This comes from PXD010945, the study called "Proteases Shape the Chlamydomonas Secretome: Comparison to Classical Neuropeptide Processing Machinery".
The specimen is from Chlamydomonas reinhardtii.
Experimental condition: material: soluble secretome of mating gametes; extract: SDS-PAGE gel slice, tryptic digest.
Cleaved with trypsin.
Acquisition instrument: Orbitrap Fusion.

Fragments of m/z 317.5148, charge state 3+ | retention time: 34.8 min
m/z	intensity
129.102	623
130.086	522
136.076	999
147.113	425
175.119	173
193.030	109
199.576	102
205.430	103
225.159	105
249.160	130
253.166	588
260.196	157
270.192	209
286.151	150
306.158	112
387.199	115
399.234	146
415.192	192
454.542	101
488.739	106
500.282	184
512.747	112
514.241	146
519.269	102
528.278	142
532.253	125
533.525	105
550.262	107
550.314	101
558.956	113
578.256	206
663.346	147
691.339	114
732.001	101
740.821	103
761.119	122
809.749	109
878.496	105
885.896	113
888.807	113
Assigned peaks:
147.113  y1
260.196  y2
270.192  b2
399.234  b3
528.278  b4
691.339  b5
129.102  y1-H2O
130.086  y1-NH3
253.166  b2-NH3
500.282  a4
663.346  a5
286.151  internal RE
415.192  internal REE
578.256  internal REEY
136.076  imm Y
Hits: {"LREEYLK": "98%"}
Modifications: none
Formula: C43H71N11O13
Monoisotopic mass: 949.5233 Da
Matched intensity: 63%
Cleavages seen: 5 of 6
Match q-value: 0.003
Observed mass: 949.523 Da
Residues the ladder does not order: L1-R2